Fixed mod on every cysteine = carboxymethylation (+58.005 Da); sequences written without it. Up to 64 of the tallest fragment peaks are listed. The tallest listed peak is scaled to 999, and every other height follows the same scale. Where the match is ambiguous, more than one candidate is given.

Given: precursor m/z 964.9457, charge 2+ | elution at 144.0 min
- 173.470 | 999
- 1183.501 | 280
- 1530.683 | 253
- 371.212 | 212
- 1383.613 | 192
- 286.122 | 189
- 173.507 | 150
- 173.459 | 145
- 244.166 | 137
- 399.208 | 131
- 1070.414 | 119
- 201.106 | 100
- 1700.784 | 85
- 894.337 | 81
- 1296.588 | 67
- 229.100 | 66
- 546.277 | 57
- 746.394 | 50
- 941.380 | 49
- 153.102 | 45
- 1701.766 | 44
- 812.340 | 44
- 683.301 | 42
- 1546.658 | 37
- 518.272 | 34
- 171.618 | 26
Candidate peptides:
1) PMGIFSILEEECMFPK (confidence 0.99)
Calculated monoisotopic mass: 1927.8770 Da; Matched intensity: 57%; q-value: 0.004; Observed mass: 1927.877 Da; Order taken from the database: P1-M2, C12-F14, P15-K16
Fragment ions:
1183.501: y9
1530.683: y12
371.212: a4
1383.613: y11
286.122: b3
244.166: y2
399.208: b4
1070.414: y8
201.106: a2
1700.784: y14
1296.588: y10
229.100: b2
546.277: b5
746.394: b7
941.380: y7
812.340: y6
683.301: y5

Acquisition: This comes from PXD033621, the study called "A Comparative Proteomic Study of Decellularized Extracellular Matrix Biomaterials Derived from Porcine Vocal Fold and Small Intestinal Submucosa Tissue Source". Species: Sus scrofa. Sample details: material: vocal fold; treatment: native (not decellularized). Enzymatic digestion was performed using trypsin. Acquisition instrument: Orbitrap Fusion.